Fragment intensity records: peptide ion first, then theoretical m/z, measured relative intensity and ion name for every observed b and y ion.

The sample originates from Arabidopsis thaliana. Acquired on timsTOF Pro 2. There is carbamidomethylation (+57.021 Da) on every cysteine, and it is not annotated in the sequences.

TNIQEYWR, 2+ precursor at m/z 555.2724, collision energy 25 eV
- peak 361.20 67 (y2)
- peak 457.24 85 (b4)
- peak 524.26 75 (y3)
- peak 653.30 57 (y4)
- peak 781.36 100 (y5)
- peak 894.45 44 (y6)
- peak 1008.49 70 (y7)

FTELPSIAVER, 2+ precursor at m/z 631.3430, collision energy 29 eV
- peak 378.17 54 (b3)
- peak 474.27 100 (y4)
- peak 491.25 46 (b4)
- peak 587.35 23 (y5)
- peak 674.38 43 (y6)
- peak 771.44 92 (y7)
- peak 884.52 64 (y8)
- peak 1013.56 56 (y9)
- peak 1114.61 72 (y10)

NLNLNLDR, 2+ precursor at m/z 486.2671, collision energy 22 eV
- peak 228.13 37 (b2)
- peak 342.18 42 (b3)
- peak 403.23 32 (y3)
- peak 517.27 63 (y4)
- peak 630.36 35 (y5)
- peak 744.40 100 (y6)
- peak 857.48 33 (y7)

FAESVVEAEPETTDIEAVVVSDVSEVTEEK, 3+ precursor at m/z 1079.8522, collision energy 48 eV
- peak 605.31 61 (y5)
- peak 734.36 40 (y6)
- peak 762.37 51 (b7)
- peak 821.39 48 (y7)
- peak 833.40 22 (b8)
- peak 920.46 33 (y8)
- peak 962.45 100 (b9)
- peak 1035.48 60 (y9)
- peak 1122.52 42 (y10)
- peak 1221.58 28 (y11)
- peak 1289.59 21 (b12)
- peak 1320.65 16 (y12)
- peak 1419.72 58 (y13)
- peak 1505.66 28 (b14)

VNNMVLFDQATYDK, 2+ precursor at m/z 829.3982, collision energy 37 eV
- peak 214.12 83 (b2)
- peak 328.16 100 (b3)
- peak 425.20 57 (y3)
- peak 459.20 50 (b4)
- peak 526.25 47 (y4)
- peak 558.27 31 (b5)
- peak 671.35 31 (b6)
- peak 725.35 60 (y6)
- peak 818.42 32 (b7)
- peak 840.37 57 (y7)
- peak 933.45 53 (b8)
- peak 987.44 55 (y8)
- peak 1061.51 27 (b9)
- peak 1100.53 55 (y9)
- peak 1199.59 64 (y10)
- peak 1444.68 53 (y12)

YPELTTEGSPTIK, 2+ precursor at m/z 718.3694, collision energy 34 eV
- peak 260.20 88 (y2)
- peak 390.17 86 (b3)
- peak 458.30 52 (y4)
- peak 602.35 100 (y6)
- peak 705.35 62 (b6)
- peak 731.39 100 (y7)
- peak 832.44 46 (y8)
- peak 834.39 35 (b7)
- peak 933.49 54 (y9)
- peak 1046.57 39 (y10)
- peak 1175.62 61 (y11)

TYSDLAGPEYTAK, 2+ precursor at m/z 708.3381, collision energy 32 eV
- peak 265.12 54 (b2)
- peak 467.18 71 (b4)
- peak 482.26 46 (y4)
- peak 580.26 100 (b5)
- peak 651.30 37 (b6)
- peak 708.32 29 (b7)
- peak 708.36 62 (y6)
- peak 765.38 77 (y7)
- peak 836.41 27 (y8)
- peak 934.42 34 (b9)
- peak 949.50 41 (y9)
- peak 1064.53 87 (y10)
- peak 1151.56 55 (y11)

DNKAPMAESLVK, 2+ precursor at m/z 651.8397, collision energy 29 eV
- peak 358.17 73 (b3)
- peak 429.21 61 (b4)
- peak 446.30 50 (y4)
- peak 728.34 68 (b7)
- peak 857.38 53 (b8)
- peak 874.47 100 (y8)
- peak 945.51 88 (y9)
- peak 1073.60 44 (y10)
- peak 1156.57 21 (b11)

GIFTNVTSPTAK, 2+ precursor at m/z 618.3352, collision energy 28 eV
- peak 318.18 57 (b3)
- peak 416.25 78 (y4)
- peak 419.23 66 (b4)
- peak 533.27 65 (b5)
- peak 604.33 73 (y6)
- peak 632.34 49 (b6)
- peak 703.40 57 (y7)
- peak 817.44 100 (y8)
- peak 820.42 5 (b8)
- peak 918.49 57 (y9)
- peak 1065.56 81 (y10)

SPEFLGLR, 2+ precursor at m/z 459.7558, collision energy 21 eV
- peak 314.13 73 (b3)
- peak 345.22 75 (y3)
- peak 458.31 100 (y4)
- peak 461.20 40 (b4)
- peak 605.38 38 (y5)
- peak 734.42 71 (y6)
- peak 831.47 26 (y7)